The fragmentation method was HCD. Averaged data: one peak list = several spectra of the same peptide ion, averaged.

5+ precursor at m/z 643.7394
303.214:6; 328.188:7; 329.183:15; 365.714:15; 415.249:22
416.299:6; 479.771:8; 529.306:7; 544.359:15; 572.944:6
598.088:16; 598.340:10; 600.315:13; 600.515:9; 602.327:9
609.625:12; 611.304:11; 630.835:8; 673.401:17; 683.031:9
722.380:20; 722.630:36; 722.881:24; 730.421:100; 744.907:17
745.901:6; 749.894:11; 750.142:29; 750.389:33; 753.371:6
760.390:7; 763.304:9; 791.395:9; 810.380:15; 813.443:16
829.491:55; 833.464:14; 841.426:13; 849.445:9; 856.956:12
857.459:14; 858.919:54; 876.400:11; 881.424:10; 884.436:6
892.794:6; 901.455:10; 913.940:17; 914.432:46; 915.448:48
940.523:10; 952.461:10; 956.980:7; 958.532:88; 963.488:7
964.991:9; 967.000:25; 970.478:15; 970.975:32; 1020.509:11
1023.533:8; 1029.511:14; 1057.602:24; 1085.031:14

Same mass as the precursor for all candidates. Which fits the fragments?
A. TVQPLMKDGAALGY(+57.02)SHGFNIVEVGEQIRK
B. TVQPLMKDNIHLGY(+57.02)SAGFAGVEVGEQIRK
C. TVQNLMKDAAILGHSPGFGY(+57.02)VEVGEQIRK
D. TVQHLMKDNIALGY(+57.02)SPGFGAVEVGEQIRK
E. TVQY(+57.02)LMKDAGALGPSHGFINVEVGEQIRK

Select A (TVQPLMKDGAALGY(+57.02)SHGFNIVEVGEQIRK).

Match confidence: 99%
Explained peaks: 303.21 is y2 | 328.19 is int(VEV) | 329.18 is b3 | 365.71 is y6++ | 415.25 is y7++ | 416.30 is y3 | 479.77 is y8++ | 529.31 is y9++ | 544.36 is y4 | 673.40 is y5 | 730.42 is y6 | 744.91 is y13++ | 813.44 is y14++ | 829.49 is y7 | 856.96 is y15++ | 857.46 is y15++ iso1 | 892.79 is y24+++ | 940.52 is y8-H2O | 956.98 is b18-H2O++ | 958.53 is y8 | 967.00 is y16++ | 1023.53 is b28+++ | 1057.60 is y9